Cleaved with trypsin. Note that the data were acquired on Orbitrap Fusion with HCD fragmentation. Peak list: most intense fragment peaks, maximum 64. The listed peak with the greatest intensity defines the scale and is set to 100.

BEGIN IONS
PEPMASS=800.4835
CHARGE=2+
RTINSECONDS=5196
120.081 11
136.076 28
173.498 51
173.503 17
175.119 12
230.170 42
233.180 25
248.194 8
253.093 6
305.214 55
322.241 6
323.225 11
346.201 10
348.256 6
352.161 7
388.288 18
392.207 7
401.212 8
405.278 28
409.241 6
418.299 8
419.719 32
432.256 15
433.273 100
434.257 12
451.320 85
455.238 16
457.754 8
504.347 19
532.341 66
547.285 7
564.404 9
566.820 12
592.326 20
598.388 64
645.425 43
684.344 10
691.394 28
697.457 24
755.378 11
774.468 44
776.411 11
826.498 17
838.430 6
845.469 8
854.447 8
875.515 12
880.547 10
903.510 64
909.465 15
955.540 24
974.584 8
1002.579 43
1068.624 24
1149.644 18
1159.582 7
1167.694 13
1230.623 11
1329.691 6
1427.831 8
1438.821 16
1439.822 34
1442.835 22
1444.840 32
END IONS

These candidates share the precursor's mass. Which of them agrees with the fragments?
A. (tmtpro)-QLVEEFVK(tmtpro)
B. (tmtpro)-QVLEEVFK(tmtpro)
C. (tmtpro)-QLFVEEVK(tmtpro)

B
Matched b and y ions stand at 10 for A, 14 for B and 4 for C.

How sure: confident, 99%
Identified fragments:
m/z 120.08: imm F
m/z 305.21: cleaved tag
m/z 405.28: a1
m/z 433.27: b1
m/z 451.32: y1
m/z 504.35: a2
m/z 532.34: b2
m/z 598.39: y2
m/z 645.43: b3
m/z 697.46: y3
m/z 774.47: b4
m/z 826.50: y4
m/z 875.52: a5
m/z 903.51: b5
m/z 955.54: y5
m/z 974.58: a6
m/z 1002.58: b6
m/z 1068.62: y6
m/z 1149.64: b7
m/z 1167.69: y7
Probably co-isolated: (tmtpro)-ATDVM(ox)AYVAGFTVAHDVSAR (3+), giving y1 175.12, y4 432.26, y5 547.29, b3 592.33, y6 684.34, b4 691.39, y7 755.38, b5 838.43, y8 854.45, b6 909.47, y11 1159.58, y12 1230.62, y13 1329.69